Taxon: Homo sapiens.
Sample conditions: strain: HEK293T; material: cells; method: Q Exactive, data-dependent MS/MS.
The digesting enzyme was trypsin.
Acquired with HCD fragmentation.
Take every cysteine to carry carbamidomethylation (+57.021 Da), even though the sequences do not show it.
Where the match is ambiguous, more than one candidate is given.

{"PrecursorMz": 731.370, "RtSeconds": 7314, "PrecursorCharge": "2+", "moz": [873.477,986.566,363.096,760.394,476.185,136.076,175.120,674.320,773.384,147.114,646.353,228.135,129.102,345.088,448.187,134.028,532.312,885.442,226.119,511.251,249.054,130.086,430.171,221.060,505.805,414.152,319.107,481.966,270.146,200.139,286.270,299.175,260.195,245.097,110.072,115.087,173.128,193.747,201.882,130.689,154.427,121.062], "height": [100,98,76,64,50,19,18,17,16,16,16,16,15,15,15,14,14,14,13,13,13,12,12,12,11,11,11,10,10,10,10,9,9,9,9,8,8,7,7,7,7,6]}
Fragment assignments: 147.114 (y1 +K), 260.195 (y2 +I), 532.312 (y5 +SGQ), 646.353 (y6 +N), 760.394 (y7 +N), 873.477 (y8 +L), 986.566 (y9 +L), 363.096 (b3 +CSN(deam)), 476.185 (b4 +I), 129.102 (y1-H2O), 130.086 (y1-NH3), 345.088 (b3-H2O), 448.187 (a4), 200.139 (int. LN-CO), 228.135 (int. LN), 299.175 (int. GQI)
Candidates, best first:
  CSN(deam)ILLNNSGQIK: 90%
Theoretical neutral mass: 1460.7293 Da | Matched intensity: 65% | Order not fixed by the main ion series: C1-N3, S9-Q11